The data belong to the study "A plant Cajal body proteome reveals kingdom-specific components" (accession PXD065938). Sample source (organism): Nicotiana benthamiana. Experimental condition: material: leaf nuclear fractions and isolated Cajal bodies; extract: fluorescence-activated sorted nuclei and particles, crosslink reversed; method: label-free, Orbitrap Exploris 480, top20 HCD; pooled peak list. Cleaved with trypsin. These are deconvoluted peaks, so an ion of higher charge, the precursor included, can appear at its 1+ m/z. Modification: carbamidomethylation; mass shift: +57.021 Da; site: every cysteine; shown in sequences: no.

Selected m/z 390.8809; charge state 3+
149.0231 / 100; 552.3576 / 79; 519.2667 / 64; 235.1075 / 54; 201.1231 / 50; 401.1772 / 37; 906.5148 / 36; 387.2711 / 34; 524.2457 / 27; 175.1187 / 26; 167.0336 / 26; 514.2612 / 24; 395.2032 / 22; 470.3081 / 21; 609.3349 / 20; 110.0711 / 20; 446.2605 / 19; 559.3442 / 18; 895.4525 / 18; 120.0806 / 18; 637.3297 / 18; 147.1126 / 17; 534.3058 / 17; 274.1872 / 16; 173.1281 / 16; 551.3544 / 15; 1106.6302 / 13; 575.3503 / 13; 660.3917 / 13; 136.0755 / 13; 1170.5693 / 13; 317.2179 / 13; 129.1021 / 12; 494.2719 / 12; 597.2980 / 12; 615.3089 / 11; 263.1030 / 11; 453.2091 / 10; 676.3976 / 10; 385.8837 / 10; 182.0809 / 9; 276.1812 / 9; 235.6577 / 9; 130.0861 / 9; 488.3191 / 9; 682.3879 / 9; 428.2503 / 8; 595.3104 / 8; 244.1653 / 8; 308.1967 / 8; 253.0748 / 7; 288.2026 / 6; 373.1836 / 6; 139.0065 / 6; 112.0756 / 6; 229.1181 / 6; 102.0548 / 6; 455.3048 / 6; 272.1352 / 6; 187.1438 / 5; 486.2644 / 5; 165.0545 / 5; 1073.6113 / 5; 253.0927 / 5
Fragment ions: y1 +R 175.1187 | y2 +V 274.1872 | y3 +I 387.2711 | y4 +M(ox) 534.3058 | b2 +SL 201.1231 | b4 +HD 453.2091 | b5 +A 524.2457 | b6 +I 637.3297 | y4-CH4SO 470.3081 | y8-CH4SO 906.5148 | a2 173.1281 | a6 609.3349 | imm. H 110.0711
Likeliest peptide: SLHDAIM(ox)IVR - 99%
Mods: oxidation on M7
Formula: C50H87N15O15S
Precursor mass error: -1.5 ppm
Intensity explained: 27%
Bonds covered: 7 of 9